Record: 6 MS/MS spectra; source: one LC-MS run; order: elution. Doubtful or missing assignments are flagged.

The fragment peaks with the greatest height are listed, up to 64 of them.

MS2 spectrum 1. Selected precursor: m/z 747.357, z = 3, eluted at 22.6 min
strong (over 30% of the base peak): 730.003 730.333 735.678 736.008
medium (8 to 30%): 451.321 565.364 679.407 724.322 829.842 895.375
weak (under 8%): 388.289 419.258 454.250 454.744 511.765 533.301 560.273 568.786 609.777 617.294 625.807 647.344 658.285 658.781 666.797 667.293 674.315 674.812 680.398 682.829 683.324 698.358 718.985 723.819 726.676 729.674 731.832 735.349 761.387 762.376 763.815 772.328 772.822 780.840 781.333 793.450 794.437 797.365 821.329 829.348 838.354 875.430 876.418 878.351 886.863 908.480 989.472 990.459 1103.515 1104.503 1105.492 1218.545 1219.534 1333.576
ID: (tmtpro)-SSSTC(cam)YDNNNNNNK(tmtpro) (99%)
Annotated peaks: 451.321 [y1], 454.250 [y5^2], 565.364 [y2], 617.294 [y8-NH3^2], 625.807 [y8^2], 679.407 [y3], 793.450 [y4], 990.459 [b6], 1219.534 [b8], 1333.576 [b9]

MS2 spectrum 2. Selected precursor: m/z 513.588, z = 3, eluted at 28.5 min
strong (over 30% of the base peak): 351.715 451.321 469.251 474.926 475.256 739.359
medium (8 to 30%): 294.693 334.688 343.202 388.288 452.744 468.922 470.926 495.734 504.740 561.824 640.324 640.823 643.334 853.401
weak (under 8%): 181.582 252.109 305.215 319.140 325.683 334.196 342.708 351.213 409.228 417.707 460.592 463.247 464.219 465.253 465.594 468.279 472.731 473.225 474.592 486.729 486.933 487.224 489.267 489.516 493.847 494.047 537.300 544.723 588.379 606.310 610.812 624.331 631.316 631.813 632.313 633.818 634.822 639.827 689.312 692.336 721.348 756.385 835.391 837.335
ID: (tmtpro)-YS(ph)SDNHK(tmtpro) (95%)
Annotated peaks: 294.693 [y2^2], 305.215 [intact tag], 343.202 [y3-NH3^2], 351.715 [y3^2], 409.228 [y4^2], 451.321 [y1], 452.744 [y5^2], 468.279 [b1], 495.734 [b6-H3PO4^2], 537.300 [b2-H3PO4], 544.723 [b6^2], 588.379 [y2], 624.331 [b3-H3PO4], 739.359 [b4-H3PO4], 837.335 [b4], 853.401 [b5-H3PO4]

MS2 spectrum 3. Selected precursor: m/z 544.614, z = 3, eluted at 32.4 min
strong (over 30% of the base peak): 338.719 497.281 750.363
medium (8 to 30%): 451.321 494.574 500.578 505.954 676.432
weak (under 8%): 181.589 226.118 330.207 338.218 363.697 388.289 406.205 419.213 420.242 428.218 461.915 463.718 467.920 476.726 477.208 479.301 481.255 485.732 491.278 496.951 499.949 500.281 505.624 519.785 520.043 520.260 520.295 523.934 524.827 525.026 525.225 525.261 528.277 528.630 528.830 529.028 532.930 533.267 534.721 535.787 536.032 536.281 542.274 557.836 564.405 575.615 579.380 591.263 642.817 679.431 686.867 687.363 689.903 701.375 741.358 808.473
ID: (tmtpro)-NTS(ph)HEDIK(tmtpro) (65%) / (tmtpro)-NT(ph)SHEDIK(tmtpro) (25%)
Annotated peaks for the leading candidate: 363.697 [b4-H3PO4^2], 428.218 [b5-H3PO4^2], 451.321 [y1], 477.208 [b5^2], 485.732 [b6-H3PO4^2], 534.721 [b6^2], 542.274 [b7-H3PO4^2], 564.405 [y2], 591.263 [b7^2], 679.431 [y3], 808.473 [y4]

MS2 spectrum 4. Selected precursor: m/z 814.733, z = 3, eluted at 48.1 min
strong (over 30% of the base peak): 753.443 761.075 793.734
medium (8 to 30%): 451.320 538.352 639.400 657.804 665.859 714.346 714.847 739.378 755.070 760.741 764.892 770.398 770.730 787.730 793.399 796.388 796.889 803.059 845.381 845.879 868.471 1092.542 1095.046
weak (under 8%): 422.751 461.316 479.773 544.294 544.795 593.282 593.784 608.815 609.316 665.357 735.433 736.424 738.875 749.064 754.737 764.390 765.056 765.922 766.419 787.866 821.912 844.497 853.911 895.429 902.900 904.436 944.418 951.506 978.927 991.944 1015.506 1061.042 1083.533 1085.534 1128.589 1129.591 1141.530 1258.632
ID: (tmtpro)-RLSNS(ph)NEELM(ox)DNTSK(tmtpro) (70%) / (tmtpro)-RLS(ph)NSNEELM(ox)DNTSK(tmtpro) (30%)
Annotated peaks for the leading candidate: 422.751 [b5-H3PO4^2], 451.320 [y1], 461.316 [b1], 479.773 [b6-H3PO4^2], 538.352 [y2], 544.294 [b7-H3PO4^2], 544.795 [b7-H3PO4^2 M+1], 593.282 [b7^2], 593.784 [b7^2 M+1], 608.815 [b8-H3PO4^2], 609.316 [b8-H3PO4^2 M+1], 639.400 [y3], 657.804 [b8^2], 665.357 [b9-H3PO4^2], 665.859 [b9-H3PO4^2 M+1], 714.346 [b9^2], 714.847 [b9^2 M+1], 735.433 [y4-H2O], 738.875 [b10-H3PO4^2], 753.443 [y4], 787.866 [b10^2], 793.399 [prec-CH4SO^3], 796.388 [b11-H3PO4^2], 844.497 [b5-H3PO4], 845.381 [b11^2], 868.471 [y5], 944.418 [b13-NH3^2], 951.506 [y6-CH4SO], 1015.506 [y6], 1128.589 [y7], 1129.591 [y7 M+1]

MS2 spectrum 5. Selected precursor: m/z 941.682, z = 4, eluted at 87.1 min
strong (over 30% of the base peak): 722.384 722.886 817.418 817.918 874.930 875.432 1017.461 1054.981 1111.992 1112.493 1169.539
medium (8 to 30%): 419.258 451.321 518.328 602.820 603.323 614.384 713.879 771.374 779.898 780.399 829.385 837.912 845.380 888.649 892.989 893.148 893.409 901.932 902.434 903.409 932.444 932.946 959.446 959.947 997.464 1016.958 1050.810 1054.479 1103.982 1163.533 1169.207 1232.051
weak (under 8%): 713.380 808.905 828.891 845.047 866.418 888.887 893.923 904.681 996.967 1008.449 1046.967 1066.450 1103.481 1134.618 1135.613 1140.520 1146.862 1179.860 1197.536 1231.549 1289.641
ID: (tmtpro)-NVPLYNERNNDDDEDDGIS(ph)STMRDYK(tmtpro) (75%) / (tmtpro)-NVPLYNERNNDDDEDDGISS(ph)TMRDYK(tmtpro) (15%) / (tmtpro)-NVPLYNERNNDDDEDDGISST(ph)MRDYK(tmtpro) (10%)
Annotated peaks for the leading candidate: 419.258 [b1], 451.321 [y1], 518.328 [b2], 602.820 [y7^2], 603.323 [y7^2 M+1], 614.384 [y2], 722.384 [y10-H3PO4^2], 722.886 [y10-H3PO4^2 M+1], 771.374 [y10^2], 779.898 [y11-H3PO4^2], 780.399 [y11-H3PO4^2 M+1], 808.905 [b11-NH3^2], 817.418 [b11^2], 817.918 [b11^2 M+1], 828.891 [y11^2], 829.385 [y11^2 M+1], 866.418 [b12-NH3^2], 874.930 [b12^2], 875.432 [b12^2 M+1], 901.932 [y13-H3PO4^2], 902.434 [y13-H3PO4^2 M+1], 932.444 [b13^2], 932.946 [b13^2 M+1], 959.446 [y14-H3PO4^2], 959.947 [y14-H3PO4^2 M+1], 996.967 [b14^2], 997.464 [b14^2 M+1], 1016.958 [y15-H3PO4^2], 1017.461 [y15-H3PO4^2 M+1], 1054.479 [b15^2], 1054.981 [b15^2 M+1], 1103.481 [b16-NH3^2], 1103.982 [b16-NH3^2 M+1], 1111.992 [b16^2], 1112.493 [b16^2 M+1], 1134.618 [b7], 1135.613 [b7 M+1], 1231.549 [b19-H3PO4^2], 1232.051 [b19-H3PO4^2 M+1]

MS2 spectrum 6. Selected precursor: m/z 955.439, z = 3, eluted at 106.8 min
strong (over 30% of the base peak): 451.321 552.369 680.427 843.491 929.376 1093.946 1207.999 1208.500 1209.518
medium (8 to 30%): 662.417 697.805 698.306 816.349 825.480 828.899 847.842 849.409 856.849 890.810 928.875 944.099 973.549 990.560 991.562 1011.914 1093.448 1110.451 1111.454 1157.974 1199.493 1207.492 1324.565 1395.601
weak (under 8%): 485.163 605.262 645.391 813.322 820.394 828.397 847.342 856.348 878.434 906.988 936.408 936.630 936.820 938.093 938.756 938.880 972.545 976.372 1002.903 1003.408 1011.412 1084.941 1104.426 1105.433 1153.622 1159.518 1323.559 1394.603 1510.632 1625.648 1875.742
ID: (tmtpro)-S(ph)TNEMYVNADDSYFYQTK(tmtpro) (40%) / (tmtpro)-STNEMY(ph)VNADDSYFYQTK(tmtpro) (35%) / (tmtpro)-ST(ph)NEMYVNADDSYFYQTK(tmtpro) (25%)
Annotated peaks for the leading candidate: 451.321 [y1], 552.369 [y2], 662.417 [y3-H2O], 680.427 [y3], 816.349 [b4], 825.480 [y4-H2O], 828.397 [y11^2], 843.491 [y4], 849.409 [b5-H3PO4], 929.376 [b5-H2O], 972.545 [y5-H2O], 990.560 [y5], 991.562 [y5 M+1], 1110.451 [b6], 1111.454 [b6 M+1], 1153.622 [y6], 1209.518 [b7], 1323.559 [b8], 1324.565 [b8 M+1], 1394.603 [b9]

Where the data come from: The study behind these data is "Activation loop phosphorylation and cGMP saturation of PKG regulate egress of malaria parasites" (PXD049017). organism=Plasmodium falciparum 3D7. Conditions of this sample: strain: 3D7; material: schizonts; treatment: compound 2 for 2 h then washout for 15 min; extract: phosphopeptides (SMOAC TiO2 and Fe-NTA), high pH reversed-phase fraction; tmt mix: PKG-GFP control, pkg T695A and pkg T695E lines (rapamycin treated), 3 biological x 2 technical replicates; fraction: 4. The digest was prepared with trypsin. Measured on Orbitrap Eclipse (CID).